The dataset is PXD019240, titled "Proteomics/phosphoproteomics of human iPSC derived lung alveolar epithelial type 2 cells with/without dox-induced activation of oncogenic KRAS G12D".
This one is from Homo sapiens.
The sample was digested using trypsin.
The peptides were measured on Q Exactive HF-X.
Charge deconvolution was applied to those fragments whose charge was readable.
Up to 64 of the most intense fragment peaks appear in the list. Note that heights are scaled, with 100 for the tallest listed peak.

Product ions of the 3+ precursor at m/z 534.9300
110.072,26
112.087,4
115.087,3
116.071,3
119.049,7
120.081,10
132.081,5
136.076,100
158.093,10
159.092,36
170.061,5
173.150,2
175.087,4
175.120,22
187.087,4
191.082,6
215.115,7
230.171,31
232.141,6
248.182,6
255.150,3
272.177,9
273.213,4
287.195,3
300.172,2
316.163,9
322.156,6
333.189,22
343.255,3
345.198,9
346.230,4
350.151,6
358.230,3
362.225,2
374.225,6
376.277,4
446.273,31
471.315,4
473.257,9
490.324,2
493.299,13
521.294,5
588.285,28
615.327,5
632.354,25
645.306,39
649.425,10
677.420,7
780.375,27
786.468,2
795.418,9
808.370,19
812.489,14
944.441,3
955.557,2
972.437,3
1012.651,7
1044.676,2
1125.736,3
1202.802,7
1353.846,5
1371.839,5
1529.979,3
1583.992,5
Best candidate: [TMT6plex]-DQDGYYWITGR (99%)
Modified residues: a TMT 6/10/11-plex tag on the N-terminus
Molecular formula: C70[13C]4H104N17[15N]O22
Theoretical neutral mass: 1601.7677 Da
Mass error: +0.3 ppm
Intensity explained: 68%
Backbone bonds with an ion: 10 of 10
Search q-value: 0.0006
Protein: Acetyl-coenzyme A synthetase, cytoplasmic (ACSS2, Q9NR19)
Position in protein: 557-567
Organism: Homo sapiens
Peak labels:
  112.087 immonium R-NH3
  136.076 immonium Y
  158.093 y1-NH3
  159.092 immonium W
  175.120 y1
  215.115 y2-NH3
  230.171 cleaved tag
  232.141 y2
  272.177 internal WI-CO
  300.172 internal WI
  316.163 y3-NH3
  322.156 internal YW-CO
  333.189 y3
  345.198 b1
  350.151 internal YW
  446.273 y4
  473.257 b2
  588.285 b3
  615.327 y5-NH3
  632.354 y5
  645.306 b4
  780.375 a5
  795.418 y6
  808.370 b5